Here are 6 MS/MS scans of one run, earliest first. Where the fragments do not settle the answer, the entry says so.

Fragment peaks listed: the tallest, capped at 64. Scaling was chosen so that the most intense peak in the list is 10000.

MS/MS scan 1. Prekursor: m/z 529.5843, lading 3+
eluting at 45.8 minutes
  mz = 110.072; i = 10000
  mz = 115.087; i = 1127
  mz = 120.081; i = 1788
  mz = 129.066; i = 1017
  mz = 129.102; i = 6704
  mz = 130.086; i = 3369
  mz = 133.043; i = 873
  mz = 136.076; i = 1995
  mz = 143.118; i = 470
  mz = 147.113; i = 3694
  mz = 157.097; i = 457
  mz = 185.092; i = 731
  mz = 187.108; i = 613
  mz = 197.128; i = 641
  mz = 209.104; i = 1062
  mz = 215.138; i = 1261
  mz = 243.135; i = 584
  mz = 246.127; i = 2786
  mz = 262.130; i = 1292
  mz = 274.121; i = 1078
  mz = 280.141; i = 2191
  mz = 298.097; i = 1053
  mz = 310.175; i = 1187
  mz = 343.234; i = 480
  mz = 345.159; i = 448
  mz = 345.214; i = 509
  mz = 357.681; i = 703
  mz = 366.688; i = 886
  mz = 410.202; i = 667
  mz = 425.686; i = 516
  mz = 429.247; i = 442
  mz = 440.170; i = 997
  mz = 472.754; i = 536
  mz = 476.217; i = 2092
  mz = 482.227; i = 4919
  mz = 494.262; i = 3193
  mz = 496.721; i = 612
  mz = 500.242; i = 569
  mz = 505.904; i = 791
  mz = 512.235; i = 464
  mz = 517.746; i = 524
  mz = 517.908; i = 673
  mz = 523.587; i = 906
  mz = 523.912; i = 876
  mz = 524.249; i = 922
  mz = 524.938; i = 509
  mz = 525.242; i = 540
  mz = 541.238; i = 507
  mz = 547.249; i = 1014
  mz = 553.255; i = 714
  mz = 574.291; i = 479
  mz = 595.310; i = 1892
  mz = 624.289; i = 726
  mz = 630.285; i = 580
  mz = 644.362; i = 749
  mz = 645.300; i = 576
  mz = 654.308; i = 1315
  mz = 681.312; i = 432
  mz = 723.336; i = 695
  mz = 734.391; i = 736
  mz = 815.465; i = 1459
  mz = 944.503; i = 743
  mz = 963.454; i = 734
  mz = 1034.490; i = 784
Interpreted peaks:
  147.113 y1
  310.175 y2
  494.262 y4
  595.310 y5
  366.688 y6++
  410.202 y7++
  963.454 y9
  482.227 y9++
  1034.490 y10
  517.746 y10++
  574.291 y11++
  654.308 y12++
  505.904 y14+++
  280.141 b3
  440.170 b4
  553.255 b5
  624.289 b6
  681.312 b7
  496.721 b10++
  547.249 b11++
  129.102 y1-H2O
  130.086 y1-NH3
  357.681 y6-H2O++
  645.300 y12-H2O++
  262.130 b3-H2O
  630.285 b13-H2O++
  115.087 a2
  523.587 precursor-H2O+++
  523.912 precursor-NH3+++
  129.066 AG internal
  157.097 PS-CO internal
  185.092 PS internal
  209.104 AH internal
  246.127 C[Carbamidomethyl]I-CO internal
  274.121 C[Carbamidomethyl]I internal
  298.097 HC[Carbamidomethyl] internal
  345.159 C[Carbamidomethyl]IA internal
  110.072 imm H
  133.043 imm C(cam)
  136.076 imm Y
  524.249 precursor-NH3+++ 13C
Interpretation: AAHC[Carbamidomethyl]IAGSSHTPSYK (0.99)

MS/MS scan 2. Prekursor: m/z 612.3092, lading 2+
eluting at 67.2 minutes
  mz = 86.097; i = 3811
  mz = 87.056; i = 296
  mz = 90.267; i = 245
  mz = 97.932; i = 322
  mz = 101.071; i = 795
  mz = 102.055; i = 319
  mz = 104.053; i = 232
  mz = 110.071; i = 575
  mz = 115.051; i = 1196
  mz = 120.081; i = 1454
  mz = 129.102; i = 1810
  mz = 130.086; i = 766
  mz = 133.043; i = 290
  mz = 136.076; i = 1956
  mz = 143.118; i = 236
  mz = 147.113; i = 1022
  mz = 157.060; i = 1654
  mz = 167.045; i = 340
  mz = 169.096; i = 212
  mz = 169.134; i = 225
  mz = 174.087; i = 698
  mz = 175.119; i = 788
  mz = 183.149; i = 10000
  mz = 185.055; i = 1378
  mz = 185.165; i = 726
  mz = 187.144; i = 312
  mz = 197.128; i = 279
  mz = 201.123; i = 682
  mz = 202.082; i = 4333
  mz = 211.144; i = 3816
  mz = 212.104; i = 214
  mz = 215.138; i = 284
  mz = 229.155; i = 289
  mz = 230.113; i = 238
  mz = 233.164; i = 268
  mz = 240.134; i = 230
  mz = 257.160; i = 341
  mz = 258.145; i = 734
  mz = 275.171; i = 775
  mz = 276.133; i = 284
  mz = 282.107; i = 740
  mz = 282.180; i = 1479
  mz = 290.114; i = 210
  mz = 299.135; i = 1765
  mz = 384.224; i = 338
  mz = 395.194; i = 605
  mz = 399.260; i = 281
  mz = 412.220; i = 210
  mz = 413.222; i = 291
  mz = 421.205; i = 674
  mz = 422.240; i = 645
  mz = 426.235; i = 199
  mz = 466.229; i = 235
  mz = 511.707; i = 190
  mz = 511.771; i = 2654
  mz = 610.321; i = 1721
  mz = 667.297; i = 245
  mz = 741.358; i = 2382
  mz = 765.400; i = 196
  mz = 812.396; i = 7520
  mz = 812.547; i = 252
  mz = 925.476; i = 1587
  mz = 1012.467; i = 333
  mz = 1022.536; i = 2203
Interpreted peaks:
  147.113 y1
  275.171 y2
  422.240 y3
  610.321 y5
  741.358 y6
  812.396 y7
  925.476 y8
  1022.536 y9
  511.771 y9++
  202.082 b2
  299.135 b3
  412.220 b4
  129.102 y1-H2O
  130.086 y1-NH3
  257.160 y2-H2O
  258.145 y2-NH3
  185.055 b2-NH3
  282.107 b3-NH3
  395.194 b4-NH3
  466.229 b5-NH3
  174.087 a2
  384.224 a4
  183.149 PI-CO internal
  211.144 PI internal
  212.104 NP internal
  276.133 FQ internal
  282.180 PIA internal
  413.222 PIAM internal
  86.097 imm L/I
  87.056 imm N
  101.071 imm Q
  104.053 imm M
  120.081 imm F
Interpretation: SNPIAMSTFQK (0.99)

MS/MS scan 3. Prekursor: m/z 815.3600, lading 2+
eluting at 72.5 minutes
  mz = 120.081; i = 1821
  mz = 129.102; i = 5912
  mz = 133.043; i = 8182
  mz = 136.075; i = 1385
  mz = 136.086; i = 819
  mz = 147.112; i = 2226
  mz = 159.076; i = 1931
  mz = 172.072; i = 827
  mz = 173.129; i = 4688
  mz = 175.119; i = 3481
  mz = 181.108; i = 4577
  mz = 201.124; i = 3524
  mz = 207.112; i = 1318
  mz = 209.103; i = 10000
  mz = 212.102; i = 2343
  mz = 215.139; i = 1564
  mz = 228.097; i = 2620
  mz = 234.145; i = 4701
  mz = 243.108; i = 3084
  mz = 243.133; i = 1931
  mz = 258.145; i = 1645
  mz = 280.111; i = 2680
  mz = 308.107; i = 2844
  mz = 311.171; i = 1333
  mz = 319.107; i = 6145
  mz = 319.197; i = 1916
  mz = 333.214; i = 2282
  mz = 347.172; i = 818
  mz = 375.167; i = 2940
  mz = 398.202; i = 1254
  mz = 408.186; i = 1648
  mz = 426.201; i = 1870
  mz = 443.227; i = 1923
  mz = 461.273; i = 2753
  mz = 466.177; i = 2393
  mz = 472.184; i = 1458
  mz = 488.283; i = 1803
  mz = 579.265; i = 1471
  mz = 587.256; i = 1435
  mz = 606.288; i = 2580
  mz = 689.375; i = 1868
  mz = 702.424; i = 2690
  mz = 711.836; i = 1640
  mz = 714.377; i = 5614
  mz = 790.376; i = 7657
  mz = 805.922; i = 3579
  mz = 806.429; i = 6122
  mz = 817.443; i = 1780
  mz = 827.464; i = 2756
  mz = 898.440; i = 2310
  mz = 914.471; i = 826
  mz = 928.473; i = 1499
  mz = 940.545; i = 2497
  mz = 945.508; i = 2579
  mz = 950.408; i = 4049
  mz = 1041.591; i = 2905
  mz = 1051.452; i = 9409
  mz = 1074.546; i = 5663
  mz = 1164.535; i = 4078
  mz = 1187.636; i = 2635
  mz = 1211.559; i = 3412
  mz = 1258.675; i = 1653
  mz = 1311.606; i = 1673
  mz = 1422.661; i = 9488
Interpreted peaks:
  147.112 y1
  319.197 y3
  790.376 y7
  950.408 y8
  1164.535 y10
  1311.606 y11
  159.076 b2
  319.107 b3
  466.177 b4
  579.265 b5
  129.102 y1-H2O
  201.124 y2-NH3
  375.167 ITC[Carbamidomethyl] internal
  472.184 PNME internal
  120.081 imm F
  133.043 imm C(cam)
Interpretation: SAC[Carbamidomethyl]FITC[Carbamidomethyl]PNMETAK (0.99)

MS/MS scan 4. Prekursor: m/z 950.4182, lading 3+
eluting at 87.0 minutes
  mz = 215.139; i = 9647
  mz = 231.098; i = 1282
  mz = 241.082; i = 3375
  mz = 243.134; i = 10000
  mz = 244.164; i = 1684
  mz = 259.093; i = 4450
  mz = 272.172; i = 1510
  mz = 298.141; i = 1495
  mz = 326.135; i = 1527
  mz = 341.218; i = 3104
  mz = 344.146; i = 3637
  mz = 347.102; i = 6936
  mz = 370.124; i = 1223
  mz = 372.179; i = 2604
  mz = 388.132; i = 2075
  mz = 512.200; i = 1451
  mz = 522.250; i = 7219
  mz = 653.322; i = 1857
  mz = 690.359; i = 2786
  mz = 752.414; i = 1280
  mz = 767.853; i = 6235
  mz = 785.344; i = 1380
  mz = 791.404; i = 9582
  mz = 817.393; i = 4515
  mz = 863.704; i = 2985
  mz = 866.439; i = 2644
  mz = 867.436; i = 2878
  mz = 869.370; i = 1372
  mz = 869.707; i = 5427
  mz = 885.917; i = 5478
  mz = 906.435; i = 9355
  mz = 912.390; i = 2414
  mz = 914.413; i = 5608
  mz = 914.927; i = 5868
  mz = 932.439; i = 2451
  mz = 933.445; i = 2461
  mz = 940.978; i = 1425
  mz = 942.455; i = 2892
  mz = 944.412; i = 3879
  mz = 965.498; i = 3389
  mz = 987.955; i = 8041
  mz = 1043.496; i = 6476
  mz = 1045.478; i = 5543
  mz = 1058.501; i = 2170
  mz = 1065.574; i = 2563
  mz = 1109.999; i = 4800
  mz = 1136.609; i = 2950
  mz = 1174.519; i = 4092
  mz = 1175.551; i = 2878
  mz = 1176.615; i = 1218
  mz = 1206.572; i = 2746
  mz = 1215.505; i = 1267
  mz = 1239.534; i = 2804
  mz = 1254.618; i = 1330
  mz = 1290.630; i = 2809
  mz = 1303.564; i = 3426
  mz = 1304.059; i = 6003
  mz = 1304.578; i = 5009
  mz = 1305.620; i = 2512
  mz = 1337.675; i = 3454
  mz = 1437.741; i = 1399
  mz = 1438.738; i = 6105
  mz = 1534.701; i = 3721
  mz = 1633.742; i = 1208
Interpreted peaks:
  272.172 y2
  690.359 y6
  791.404 y7
  906.435 y8
  1043.496 y9
  522.250 y9++
  1206.572 y10
  1305.620 y11
  653.322 y11++
  1534.701 y14
  767.853 y14++
  1633.742 y15
  817.393 y15++
  885.917 y16++
  914.413 y17++
  987.955 y18++
  1045.478 y19++
  1109.999 y20++
  1174.519 y21++
  1303.564 y23++
  912.390 y24+++
  243.134 b2
  372.179 b3
  215.139 a2
  944.412 precursor-NH3+++
  231.098 EE-CO internal
  241.082 EE-H2O internal
  259.093 EE internal
  1304.059 y23++ 13C
Interpretation: LEEEEEDFGHVGGDVYHDTSTMVRP as its M+1 isotope (0.99)

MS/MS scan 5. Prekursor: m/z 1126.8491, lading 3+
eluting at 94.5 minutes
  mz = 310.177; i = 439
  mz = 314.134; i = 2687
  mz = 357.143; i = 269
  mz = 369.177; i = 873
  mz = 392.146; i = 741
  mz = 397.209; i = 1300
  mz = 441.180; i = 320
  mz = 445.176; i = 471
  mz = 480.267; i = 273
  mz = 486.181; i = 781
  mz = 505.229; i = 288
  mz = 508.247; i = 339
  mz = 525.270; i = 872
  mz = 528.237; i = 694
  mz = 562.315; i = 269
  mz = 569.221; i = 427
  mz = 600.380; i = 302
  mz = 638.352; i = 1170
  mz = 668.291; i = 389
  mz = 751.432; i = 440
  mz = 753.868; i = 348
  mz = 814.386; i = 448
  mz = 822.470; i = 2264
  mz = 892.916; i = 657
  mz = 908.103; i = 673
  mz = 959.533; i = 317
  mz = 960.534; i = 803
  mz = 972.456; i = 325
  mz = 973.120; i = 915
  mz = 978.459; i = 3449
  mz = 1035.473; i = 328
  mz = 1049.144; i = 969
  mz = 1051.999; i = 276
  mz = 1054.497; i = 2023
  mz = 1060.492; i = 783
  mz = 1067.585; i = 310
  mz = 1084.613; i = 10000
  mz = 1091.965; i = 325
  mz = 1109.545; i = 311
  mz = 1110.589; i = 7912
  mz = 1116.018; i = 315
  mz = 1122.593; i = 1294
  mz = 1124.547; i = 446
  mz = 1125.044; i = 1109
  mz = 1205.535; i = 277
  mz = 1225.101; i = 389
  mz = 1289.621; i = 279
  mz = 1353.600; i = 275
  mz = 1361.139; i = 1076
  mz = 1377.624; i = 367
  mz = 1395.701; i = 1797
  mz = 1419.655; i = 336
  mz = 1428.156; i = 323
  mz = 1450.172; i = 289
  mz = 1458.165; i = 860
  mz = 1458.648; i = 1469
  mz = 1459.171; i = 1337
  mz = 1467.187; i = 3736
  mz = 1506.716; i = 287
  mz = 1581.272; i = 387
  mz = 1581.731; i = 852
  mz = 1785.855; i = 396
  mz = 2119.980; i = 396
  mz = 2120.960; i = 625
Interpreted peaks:
  310.177 y2
  397.209 y3
  525.270 y4
  638.352 y5
  751.432 y6
  822.470 y7
  959.533 y8
  480.267 y8++
  1122.593 y9
  1395.701 y12
  2119.980 y18
  1060.492 y18++
  1124.547 y19++
  1361.139 y24++
  1467.187 y26++
  1054.497 y28+++
  314.134 b3
  445.176 b4
  508.247 y4-NH3
  1506.716 y13-NH3
  753.868 y13-NH3++
  1116.018 y19-NH3++
  1458.165 y26-H2O++
  1458.648 y26-NH3++
  357.143 PDGS internal
  441.180 PMPD internal
  486.181 PDGSE internal
  960.534 y8 13C
  1125.044 y19++ 13C
Interpretation: SEPMPDGSETVKGYDFNQGTDYHALLQSYK as its M+1 isotope (0.90)

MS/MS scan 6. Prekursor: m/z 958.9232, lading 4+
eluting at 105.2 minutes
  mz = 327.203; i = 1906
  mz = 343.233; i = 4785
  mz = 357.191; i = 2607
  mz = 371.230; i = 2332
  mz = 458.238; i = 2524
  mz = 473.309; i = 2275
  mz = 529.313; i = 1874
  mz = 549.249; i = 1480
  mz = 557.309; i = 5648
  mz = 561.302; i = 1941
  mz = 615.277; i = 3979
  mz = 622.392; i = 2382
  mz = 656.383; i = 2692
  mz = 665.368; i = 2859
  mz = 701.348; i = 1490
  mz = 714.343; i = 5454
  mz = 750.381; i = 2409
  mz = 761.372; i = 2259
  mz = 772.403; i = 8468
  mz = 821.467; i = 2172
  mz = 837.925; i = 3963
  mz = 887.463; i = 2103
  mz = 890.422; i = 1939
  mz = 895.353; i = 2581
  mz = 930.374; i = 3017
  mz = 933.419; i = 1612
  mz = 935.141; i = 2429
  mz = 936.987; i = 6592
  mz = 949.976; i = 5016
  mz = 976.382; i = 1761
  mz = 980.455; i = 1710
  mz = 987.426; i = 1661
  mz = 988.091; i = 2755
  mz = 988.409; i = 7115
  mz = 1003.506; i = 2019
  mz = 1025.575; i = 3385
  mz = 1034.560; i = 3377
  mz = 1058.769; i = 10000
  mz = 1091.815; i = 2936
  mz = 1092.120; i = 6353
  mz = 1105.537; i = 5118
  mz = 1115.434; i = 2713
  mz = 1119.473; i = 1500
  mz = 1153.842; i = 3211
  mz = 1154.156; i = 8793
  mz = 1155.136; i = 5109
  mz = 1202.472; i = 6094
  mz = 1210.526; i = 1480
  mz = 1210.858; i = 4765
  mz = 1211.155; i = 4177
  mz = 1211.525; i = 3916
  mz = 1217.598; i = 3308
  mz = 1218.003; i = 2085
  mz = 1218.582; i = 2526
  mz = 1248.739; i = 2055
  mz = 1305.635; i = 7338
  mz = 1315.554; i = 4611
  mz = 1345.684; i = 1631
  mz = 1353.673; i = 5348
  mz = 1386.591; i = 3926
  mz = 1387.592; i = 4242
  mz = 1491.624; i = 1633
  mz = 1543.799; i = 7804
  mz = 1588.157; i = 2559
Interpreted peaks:
  549.249 y4
  895.353 y6
  1115.434 y8
  1202.472 y9
  1315.554 y10
  1386.591 y11
  988.091 y24+++
  1058.769 y26+++
  1210.526 y30+++
  371.230 b4
  557.309 b5
  656.383 b6
  343.233 a4
  529.313 a5
  357.191 GLW internal
  458.238 TGLW internal
  1210.858 y30+++ 13C
  1387.592 y11 13C
Interpretation: VTGLWVPDC[Carbamidomethyl]RPDGSYESVQC[Carbamidomethyl]HALSGYC[Carbamidomethyl]WC[Carbamidomethyl]VDR as its M+3 isotope (0.80) / VTGLWVPDC[Carbamidomethyl]RPDGSYESVQ[Deamidated]C[Carbamidomethyl]HALSGYC[Carbamidomethyl]WC[Carbamidomethyl]VDR as its M+2 isotope (0.10)
Deamidation and a 13C precursor both add about 1 Da.

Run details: The sample derives from Nematostella vectensis. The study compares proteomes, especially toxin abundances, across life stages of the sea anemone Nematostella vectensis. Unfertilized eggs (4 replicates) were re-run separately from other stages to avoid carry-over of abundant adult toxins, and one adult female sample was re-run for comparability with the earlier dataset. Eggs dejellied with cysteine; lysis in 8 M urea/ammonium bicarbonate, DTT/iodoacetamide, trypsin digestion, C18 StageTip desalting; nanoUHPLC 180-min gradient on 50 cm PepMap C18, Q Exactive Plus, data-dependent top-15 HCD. Digestion protease: trypsin. Acquired with HCD fragmentation.